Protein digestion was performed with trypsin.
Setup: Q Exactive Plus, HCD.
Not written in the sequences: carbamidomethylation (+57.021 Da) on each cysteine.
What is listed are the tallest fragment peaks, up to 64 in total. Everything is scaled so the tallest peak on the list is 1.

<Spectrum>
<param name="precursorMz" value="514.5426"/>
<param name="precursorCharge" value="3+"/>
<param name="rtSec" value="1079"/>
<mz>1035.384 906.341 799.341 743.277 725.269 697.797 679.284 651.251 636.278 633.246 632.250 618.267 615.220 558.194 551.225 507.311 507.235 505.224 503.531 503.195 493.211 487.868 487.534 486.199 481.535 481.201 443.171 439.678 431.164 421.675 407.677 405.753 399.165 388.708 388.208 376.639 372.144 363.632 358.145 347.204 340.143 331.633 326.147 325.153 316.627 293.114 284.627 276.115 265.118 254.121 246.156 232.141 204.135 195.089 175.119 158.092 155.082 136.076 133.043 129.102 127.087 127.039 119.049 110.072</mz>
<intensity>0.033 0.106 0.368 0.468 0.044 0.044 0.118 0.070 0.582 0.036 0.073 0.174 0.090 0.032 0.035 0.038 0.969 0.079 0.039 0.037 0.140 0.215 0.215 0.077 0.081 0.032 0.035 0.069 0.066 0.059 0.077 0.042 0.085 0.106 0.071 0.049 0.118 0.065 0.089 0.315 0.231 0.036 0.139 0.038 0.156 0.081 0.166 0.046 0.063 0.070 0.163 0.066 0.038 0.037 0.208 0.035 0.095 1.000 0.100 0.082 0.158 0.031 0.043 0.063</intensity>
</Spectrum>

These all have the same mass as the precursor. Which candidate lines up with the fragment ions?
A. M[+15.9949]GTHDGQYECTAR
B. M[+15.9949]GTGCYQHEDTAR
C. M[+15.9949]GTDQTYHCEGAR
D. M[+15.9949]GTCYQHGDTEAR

Candidate A. Counting the matched b and y ions gives 15 for A, 4 for B, 3 for C and 3 for D.

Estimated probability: 0.99
Marked peaks: 110.07 H immonium, 133.04 C(cam) immonium, 136.08 Y immonium, 158.09 y_1-NH3, 175.12 y_1, 246.16 y_2, 254.12 y_4++, 265.12 internal YE-CO, 293.11 internal YE, 347.20 y_3, 363.63 b_7-NH3++, 372.14 b_7++, 443.17 b_4, 493.21 p-CH4SO+++, 507.24 y_4, 551.23 b_6-CH4SO, 558.19 b_5, 615.22 b_6, 618.27 y_5-H2O, 636.28 y_5, 679.28 b_7-CH4SO, 697.80 y_12++, 725.27 b_7-H2O, 743.28 b_7, 799.34 y_6, 906.34 b_8, 1035.38 b_9